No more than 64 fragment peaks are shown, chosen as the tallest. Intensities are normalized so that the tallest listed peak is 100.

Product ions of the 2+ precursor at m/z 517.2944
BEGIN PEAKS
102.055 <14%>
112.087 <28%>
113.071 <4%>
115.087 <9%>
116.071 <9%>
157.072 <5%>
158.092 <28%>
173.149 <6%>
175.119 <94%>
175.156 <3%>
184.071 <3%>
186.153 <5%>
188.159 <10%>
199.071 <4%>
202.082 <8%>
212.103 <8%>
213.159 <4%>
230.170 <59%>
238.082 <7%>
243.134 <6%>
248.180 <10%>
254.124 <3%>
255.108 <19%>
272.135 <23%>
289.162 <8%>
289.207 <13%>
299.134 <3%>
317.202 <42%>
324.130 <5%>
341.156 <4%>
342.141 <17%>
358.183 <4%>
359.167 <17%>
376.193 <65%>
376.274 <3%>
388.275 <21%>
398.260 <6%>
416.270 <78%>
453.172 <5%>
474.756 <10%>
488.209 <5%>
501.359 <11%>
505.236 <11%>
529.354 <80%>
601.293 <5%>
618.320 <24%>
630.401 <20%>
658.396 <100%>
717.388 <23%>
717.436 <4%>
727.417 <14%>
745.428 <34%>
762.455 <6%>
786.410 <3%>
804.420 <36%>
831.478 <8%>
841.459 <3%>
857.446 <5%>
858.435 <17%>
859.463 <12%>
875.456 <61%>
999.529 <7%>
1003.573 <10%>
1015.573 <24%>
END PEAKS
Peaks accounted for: b4 at 658.396, y1 at 175.119, b3 at 529.354, b2 at 416.270, y3 at 376.193, intact tag at 230.170, b1 at 317.202, b5 at 745.428, imm R-NH3 at 112.087, y1-NH3 at 158.092, y5 at 618.320, y2-NH3 at 272.135, y6 at 717.388, a2 at 388.275, a4 at 630.401, y3-NH3 at 359.167, b5-H2O at 727.417, imm E at 102.055, a1 at 289.207, b6 at 859.463, a3 at 501.359, y4 at 505.236, a6 at 831.478, int. SN at 202.082, y2 at 289.162, b2-H2O at 398.260, int. LE at 243.134, y5-NH3 at 601.293, y4-NH3 at 488.209, y3-H2O at 358.183, a5 at 717.436, int. VL at 213.159, b6-H2O at 841.459, int. SN-H2O at 184.071
Top hit: [TMT6plex]-SVLESNR
Confidence in the match: 99%
Modified residues: a TMT 6/10/11-plex tag on the N-terminus
Formula: C40[13C]4H77N12[15N]O15
Matched intensity: 73%
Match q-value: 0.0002
Species: Staphylococcus aureus
Precursor neutral mass: 1032.574 Da
Residues the ladder does not order: none

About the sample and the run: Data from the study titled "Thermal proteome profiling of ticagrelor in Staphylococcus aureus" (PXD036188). This sample is of Staphylococcus aureus origin. The digesting enzyme was trypsin. Recorded on Q Exactive.